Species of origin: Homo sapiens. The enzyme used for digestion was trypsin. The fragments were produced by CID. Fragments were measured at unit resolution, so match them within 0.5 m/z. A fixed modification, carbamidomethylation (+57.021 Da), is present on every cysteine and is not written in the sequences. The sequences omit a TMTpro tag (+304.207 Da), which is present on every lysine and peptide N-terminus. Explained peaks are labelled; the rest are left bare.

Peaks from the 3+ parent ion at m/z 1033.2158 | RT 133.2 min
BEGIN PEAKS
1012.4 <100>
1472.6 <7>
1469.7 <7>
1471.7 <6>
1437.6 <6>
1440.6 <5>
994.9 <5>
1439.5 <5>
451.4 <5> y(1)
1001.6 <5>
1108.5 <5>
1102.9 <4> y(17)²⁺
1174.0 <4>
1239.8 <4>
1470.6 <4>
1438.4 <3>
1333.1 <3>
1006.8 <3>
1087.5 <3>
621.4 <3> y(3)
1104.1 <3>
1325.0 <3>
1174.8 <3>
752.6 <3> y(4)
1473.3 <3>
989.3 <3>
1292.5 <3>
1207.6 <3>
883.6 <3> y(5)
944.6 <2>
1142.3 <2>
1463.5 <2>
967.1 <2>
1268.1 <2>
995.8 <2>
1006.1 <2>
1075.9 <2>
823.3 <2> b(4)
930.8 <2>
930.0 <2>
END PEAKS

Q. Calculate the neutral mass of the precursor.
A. In daltons, 3096.626, from (m/z − 1.00728) × 3.

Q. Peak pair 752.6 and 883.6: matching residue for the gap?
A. Peak-to-peak difference 131.0; matches methionine (M), residue mass 131.0.

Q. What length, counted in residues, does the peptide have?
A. 22 residues.

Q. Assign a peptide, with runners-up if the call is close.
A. EIEM[Oxidation]ASEERPPAQALEIMMGLK, near certain

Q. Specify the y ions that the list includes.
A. y1, y3, y4, y5 and y17.